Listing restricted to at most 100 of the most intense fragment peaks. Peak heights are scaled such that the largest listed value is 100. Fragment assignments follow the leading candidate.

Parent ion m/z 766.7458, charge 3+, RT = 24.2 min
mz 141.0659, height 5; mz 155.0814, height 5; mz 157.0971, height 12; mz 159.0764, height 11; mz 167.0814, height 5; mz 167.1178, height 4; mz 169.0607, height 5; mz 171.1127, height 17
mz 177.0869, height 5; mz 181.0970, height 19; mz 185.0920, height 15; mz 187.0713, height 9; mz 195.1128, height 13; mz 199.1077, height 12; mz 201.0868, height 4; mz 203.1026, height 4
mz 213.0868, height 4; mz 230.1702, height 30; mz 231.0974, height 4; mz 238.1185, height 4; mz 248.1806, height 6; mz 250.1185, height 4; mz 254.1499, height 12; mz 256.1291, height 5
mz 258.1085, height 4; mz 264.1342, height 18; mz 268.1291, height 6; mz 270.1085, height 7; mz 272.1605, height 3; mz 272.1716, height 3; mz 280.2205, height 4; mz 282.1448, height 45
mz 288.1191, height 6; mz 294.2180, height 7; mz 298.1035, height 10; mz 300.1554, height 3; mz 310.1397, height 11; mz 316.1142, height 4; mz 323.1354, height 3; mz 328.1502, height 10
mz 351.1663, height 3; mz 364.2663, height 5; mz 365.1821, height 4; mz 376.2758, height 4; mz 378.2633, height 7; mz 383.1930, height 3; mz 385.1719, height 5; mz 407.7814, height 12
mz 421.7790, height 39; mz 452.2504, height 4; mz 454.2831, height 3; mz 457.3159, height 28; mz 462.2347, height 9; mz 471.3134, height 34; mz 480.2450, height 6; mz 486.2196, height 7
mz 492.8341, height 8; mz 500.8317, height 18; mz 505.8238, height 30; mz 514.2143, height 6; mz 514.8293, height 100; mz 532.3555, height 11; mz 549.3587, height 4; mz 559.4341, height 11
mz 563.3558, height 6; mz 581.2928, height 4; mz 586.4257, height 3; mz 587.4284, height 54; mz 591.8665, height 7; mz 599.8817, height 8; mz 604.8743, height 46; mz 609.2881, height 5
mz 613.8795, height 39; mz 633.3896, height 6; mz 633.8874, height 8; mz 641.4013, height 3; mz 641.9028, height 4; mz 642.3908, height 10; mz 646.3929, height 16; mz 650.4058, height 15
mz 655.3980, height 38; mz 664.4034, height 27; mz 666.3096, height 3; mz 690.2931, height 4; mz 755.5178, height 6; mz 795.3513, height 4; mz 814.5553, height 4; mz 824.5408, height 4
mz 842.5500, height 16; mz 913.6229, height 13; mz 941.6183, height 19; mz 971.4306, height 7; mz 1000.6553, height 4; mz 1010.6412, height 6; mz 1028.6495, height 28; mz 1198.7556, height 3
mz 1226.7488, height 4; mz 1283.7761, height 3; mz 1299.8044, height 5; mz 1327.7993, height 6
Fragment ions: 177.0869 = y2, 690.2931 = y7, 971.4306 = y10, 587.4284 = b1, 294.2180 = b1++, 755.5178 = b3, 378.2633 = b3++, 842.5500 = b4, 421.7790 = b4++, 941.6183 = b5, 471.3134 = b5++, 1028.6495 = b6, 514.8293 = b6++, 563.3558 = b7++, 1226.7488 = b8, 613.8795 = b8++, 1327.7993 = b9, 664.4034 = b9++, 159.0764 = y2-H2O, 288.1191 = y3-H2O, 824.5408 = b4-H2O, 1010.6412 = b6-H2O, 505.8238 = b6-H2O++, 604.8743 = b8-H2O++, 655.3980 = b9-H2O++, 559.4341 = a1, 814.5553 = a4, 913.6229 = a5, 1000.6553 = a6, 1198.7556 = a8, 1299.8044 = a9, 157.0971 = internal SP-CO, 167.0814 = internal SP-H2O, 167.1178 = internal PP-CO, 169.0607 = internal EG-H2O, 171.1127 = internal PT-CO, 181.0970 = internal PT-H2O, 185.0920 = internal SP, 187.0713 = internal EG, 195.1128 = internal PP, 199.1077 = internal PT, 201.0868 = internal EA, 203.1026 = internal TT, 213.0868 = internal TE-H2O, 231.0974 = internal TE, 238.1185 = internal PAS-H2O, 256.1291 = internal PAS, 258.1085 = internal GEA, 264.1342 = internal PPS-H2O, 282.1448 = internal PPS, 298.1035 = internal EGE-H2O, 300.1554 = internal PTT, 310.1397 = internal PTE-H2O, 316.1142 = internal EGE, 328.1502 = internal PTE, 383.1930 = internal TPPS, 385.1719 = internal PTEG, 480.2450 = internal PPSPT, 514.2143 = internal PTEGE, 581.2928 = internal PTTPPS, 609.2881 = internal PPSPTE, 230.1702 = whole tag
Putative peptide: (+229.16)-K(+229.16)PASVSPTTPPSPTEGEAS
Conf.: 99%
PTMs: a TMT 6/10/11-plex tag on the N-terminus and a TMT 6/10/11-plex tag on K1 | Chemical formula: C94[13C]8H166N22[15N]2O35 | Theoretical neutral mass: 2297.2157 Da | Matched intensity: 77% | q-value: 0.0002 | Taxon: Rattus norvegicus

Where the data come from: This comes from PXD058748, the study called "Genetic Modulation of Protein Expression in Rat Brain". The sample derives from Rattus norvegicus. Sample details: material: whole brain. Enzymatic digestion was performed using trypsin. Mass spectrometer Orbitrap Fusion, fragmentation HCD.